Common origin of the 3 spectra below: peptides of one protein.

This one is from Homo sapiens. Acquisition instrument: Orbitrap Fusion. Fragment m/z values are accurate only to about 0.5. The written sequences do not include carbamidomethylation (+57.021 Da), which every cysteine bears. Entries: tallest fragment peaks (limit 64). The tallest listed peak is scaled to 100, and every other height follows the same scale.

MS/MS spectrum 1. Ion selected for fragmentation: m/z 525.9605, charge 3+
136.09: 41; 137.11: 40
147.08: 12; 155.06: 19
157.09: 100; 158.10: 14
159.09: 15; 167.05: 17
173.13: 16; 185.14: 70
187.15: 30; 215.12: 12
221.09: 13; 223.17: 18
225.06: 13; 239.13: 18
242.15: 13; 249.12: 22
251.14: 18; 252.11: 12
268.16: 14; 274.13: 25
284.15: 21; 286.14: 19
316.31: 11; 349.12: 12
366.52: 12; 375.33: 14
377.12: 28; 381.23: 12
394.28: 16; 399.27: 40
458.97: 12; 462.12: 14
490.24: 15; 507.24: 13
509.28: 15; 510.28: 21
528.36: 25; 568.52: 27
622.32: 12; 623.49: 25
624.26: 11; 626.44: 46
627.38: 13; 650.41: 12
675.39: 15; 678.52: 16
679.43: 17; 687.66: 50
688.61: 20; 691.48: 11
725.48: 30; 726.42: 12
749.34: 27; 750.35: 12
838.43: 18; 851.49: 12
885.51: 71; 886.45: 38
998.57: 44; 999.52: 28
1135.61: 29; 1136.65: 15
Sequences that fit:
  ALQQHLCVVQLTR[Label:13C(6)15N(4)] (0.99)
Peak assignments: 286.14 (y2) | 399.27 (y3) | 626.44 (y5) | 725.48 (y6) | 885.51 (y7) | 998.57 (y8) | 1135.61 (y9) | 568.52 (y9 2+) | 691.48 (b6) | 851.49 (b7) | 268.16 (y2-H2O) | 381.23 (y3-H2O) | 509.28 (y4-H2O) | 510.28 (y4-NH3) | 623.49 (y10-H2O 2+) | 157.09 (a2) | 167.05 (b2-H2O or y1-H2O) | 185.14 (y1 or b2) | 627.38 (y5 13C) | 726.42 (y6 13C) | 886.45 (y7 13C) | 999.52 (y8 13C) | 1136.65 (y9 13C)

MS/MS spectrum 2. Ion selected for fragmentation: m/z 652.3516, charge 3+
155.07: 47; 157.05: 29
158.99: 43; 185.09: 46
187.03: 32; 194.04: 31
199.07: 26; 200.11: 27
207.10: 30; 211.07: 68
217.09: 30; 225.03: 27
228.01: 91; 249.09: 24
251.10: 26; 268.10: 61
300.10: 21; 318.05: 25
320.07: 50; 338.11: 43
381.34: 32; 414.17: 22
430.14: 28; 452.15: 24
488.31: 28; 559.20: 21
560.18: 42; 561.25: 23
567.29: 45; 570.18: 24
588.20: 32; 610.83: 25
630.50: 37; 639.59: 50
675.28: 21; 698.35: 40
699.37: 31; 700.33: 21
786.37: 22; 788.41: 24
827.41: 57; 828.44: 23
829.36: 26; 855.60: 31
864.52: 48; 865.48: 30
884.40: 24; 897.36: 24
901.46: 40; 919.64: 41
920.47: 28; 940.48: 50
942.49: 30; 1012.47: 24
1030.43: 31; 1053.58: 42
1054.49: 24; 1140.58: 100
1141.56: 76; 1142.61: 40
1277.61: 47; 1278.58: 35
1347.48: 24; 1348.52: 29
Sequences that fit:
  VQSSYLHSLLEMGELLK[Label:13C(6)15N(2)] (0.99)
Peak assignments: 155.07 (y1) | 268.10 (y2) | 381.34 (y3) | 567.29 (y5) | 698.35 (y6) | 827.41 (y7) | 414.17 (y7 2+) | 940.48 (y8) | 1053.58 (y9) | 1140.58 (y10) | 1277.61 (y11) | 639.59 (y11 2+) | 864.52 (y15 2+) | 228.01 (b2) | 452.15 (b8 2+) | 901.46 (b16 2+) | 251.10 (y2-NH3) | 211.07 (b2-NH3) | 884.40 (b8-H2O) | 200.11 (a2) | 828.44 (y7 13C) | 1054.49 (y9 13C) | 1141.56 (y10 13C) | 1278.58 (y11 13C)

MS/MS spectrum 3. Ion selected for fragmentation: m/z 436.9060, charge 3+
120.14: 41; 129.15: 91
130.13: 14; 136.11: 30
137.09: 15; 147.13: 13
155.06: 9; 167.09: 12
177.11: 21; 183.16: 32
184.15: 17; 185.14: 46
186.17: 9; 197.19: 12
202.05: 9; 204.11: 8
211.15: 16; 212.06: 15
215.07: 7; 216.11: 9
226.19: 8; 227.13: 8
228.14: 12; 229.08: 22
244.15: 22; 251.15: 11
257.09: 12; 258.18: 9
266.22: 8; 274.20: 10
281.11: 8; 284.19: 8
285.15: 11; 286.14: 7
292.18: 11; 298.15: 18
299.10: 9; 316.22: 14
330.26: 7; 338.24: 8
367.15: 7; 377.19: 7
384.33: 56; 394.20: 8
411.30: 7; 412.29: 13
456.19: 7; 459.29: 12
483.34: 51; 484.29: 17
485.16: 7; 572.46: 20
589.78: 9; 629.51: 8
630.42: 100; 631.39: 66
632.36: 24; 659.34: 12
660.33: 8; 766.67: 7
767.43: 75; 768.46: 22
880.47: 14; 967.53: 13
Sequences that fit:
  LNNSLHFAQVR[Label:13C(6)15N(4)] (0.99)
Peak assignments: 185.14 (y1) | 284.19 (y2) | 412.29 (y3) | 483.34 (y4) | 630.42 (y5) | 767.43 (y6) | 384.33 (y6 2+) | 880.47 (y7) | 967.53 (y8) | 228.14 (b2) | 215.07 (b4 2+) | 167.09 (y1-H2O) | 266.22 (y2-H2O) | 394.20 (y3-H2O) | 211.15 (b2-NH3) | 411.30 (b4-H2O) | 120.14 (F immonium) | 768.46 (y6 13C)

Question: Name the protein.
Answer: N-alpha-acetyltransferase 25, NatB auxiliary subunit (NAA25, Q14CX7).

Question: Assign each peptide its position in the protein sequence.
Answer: ALQQHLCVVQLTR (410-422), LNNSLHFAQVR (603-613), VQSSYLHSLLEMGELLK (945-961).

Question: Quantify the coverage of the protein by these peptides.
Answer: covered=41; length=972 residues; coverage=4%